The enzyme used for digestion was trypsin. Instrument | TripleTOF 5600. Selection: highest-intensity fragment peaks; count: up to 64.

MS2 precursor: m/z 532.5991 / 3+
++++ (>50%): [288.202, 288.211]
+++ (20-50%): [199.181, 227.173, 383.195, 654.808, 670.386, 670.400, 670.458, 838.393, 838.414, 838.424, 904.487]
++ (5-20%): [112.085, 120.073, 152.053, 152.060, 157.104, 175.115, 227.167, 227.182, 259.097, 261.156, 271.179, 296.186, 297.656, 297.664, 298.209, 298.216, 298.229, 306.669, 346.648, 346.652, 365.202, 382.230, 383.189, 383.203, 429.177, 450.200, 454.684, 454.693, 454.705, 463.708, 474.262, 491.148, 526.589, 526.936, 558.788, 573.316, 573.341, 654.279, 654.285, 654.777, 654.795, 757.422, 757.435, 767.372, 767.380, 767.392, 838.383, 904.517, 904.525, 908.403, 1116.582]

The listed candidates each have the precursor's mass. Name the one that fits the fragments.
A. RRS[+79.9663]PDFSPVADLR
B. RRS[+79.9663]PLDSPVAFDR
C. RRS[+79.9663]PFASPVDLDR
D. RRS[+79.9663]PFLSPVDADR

Choice A, RRS[+79.9663]PDFSPVADLR.

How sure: 99%
Annotation:
271.179 y2-NH3
288.202 y2
296.186 b2-NH3
297.656 b5-H3PO4²⁺
346.648 b5²⁺
382.230 b3-H3PO4
383.195 int. PVAD
454.693 b7-H2O²⁺
474.262 y4
526.589 precursor-H2O³⁺
558.788 y10²⁺
573.341 y5
654.795 b11²⁺
670.386 y6
757.422 y7
904.487 y8
1116.582 y10